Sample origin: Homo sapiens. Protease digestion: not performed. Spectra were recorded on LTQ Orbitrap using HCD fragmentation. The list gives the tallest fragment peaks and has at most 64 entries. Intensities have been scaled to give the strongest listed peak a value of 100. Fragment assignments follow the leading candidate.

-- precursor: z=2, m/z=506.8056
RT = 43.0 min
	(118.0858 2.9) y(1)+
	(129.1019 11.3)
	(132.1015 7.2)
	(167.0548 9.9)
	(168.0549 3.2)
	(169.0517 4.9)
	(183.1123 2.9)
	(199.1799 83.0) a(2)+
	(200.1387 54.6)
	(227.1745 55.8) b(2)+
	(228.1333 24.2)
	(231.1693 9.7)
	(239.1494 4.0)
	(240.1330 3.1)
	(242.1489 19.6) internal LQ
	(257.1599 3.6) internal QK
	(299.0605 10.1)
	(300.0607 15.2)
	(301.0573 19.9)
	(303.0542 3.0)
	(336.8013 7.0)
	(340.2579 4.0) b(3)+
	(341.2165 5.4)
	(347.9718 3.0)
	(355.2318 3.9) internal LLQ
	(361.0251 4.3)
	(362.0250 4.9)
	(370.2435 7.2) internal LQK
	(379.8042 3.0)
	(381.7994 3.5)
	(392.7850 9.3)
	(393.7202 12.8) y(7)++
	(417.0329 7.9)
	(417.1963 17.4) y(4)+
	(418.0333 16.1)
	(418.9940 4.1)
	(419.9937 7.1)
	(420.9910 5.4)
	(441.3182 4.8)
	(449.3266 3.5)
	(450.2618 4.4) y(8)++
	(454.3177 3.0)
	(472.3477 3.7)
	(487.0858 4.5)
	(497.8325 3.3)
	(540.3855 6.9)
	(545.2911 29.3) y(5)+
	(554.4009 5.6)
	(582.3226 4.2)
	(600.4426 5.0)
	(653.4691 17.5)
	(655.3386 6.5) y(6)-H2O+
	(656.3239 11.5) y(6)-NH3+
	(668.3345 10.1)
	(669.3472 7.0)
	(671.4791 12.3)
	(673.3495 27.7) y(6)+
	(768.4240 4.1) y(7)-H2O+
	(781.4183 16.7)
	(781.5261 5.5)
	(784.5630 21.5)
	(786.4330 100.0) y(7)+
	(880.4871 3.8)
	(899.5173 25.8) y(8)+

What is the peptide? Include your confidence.
ILLQKPDSV
Certainty: 0.99
Other contenders: nothing close
Another precursor seems to contribute: NIIAKKIVL (2+), giving 132.1015 = y(1)+ | 228.1333 = b(2)+ | 231.1693 = y(2)+ | 341.2165 = b(3)+ | 472.3477 = y(4)+ | 600.4426 = y(5)+ | 671.4791 = y(6)+ | 781.5261 = b(7)+ | 784.5630 = y(7)+